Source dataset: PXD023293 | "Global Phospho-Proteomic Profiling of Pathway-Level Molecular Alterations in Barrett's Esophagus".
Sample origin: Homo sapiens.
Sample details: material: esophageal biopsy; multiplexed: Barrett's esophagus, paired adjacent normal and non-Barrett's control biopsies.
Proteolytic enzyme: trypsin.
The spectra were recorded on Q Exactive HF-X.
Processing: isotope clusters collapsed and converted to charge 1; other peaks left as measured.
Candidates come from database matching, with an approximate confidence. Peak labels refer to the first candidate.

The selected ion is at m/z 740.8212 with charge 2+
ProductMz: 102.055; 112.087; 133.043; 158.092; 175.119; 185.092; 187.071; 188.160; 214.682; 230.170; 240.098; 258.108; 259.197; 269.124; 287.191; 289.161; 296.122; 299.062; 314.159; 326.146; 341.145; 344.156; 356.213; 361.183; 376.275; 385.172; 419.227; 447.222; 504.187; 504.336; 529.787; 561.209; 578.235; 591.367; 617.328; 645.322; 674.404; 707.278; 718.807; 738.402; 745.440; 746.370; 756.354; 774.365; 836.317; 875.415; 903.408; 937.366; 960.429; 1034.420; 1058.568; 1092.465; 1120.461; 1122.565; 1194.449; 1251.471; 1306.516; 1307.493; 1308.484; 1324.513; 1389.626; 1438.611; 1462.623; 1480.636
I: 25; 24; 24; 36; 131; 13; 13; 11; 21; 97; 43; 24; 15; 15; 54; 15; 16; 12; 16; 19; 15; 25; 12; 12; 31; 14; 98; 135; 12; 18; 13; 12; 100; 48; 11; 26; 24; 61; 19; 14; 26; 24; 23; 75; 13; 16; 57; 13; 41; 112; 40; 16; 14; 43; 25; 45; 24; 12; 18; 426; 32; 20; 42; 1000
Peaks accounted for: 175.119: y1+, 361.183: y3+, 578.235: y5+, 707.278: y6+, 836.317: y7+, 937.366: y8+, 1034.420: y9+, 1194.449: y10+, 287.191: b1+, 447.222: b2+, 645.322: b4+, 774.365: b5+, 903.408: b6+, 960.429: b7+, 1120.461: b8+, 1306.516: b10+, 158.092: y1-NH3+, 344.156: y3-NH3+, 504.187: y4-NH3+, 561.209: y5-NH3+, 756.354: b5-H2O+, 259.197: a1+, 419.227: a2+, 617.328: a4+, 746.370: a5+, 875.415: a6+, 1092.465: a8+, 1480.636: precursor+, 102.055: imm. E, 112.087: imm. R-NH3, 133.043: imm. C(cam), 230.170: tag ion
Proposed sequence: [TMT6plex]-GC[Carbamidomethyl]PTEEGC[Carbamidomethyl]GER (99%)
Modifications: a TMT 6/10/11-plex tag on the N-terminus, carbamidomethylation on C2 and carbamidomethylation on C8
Monoisotopic mass: 1479.6285 Da
Precursor error: -0.5 ppm
Matched intensity: 68%
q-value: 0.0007
Source protein: Complement component C7 (C7, P10643)
Taxon: Homo sapiens
Observed mass: 1479.628 Da
Order not fixed by the main ion series: G9-E10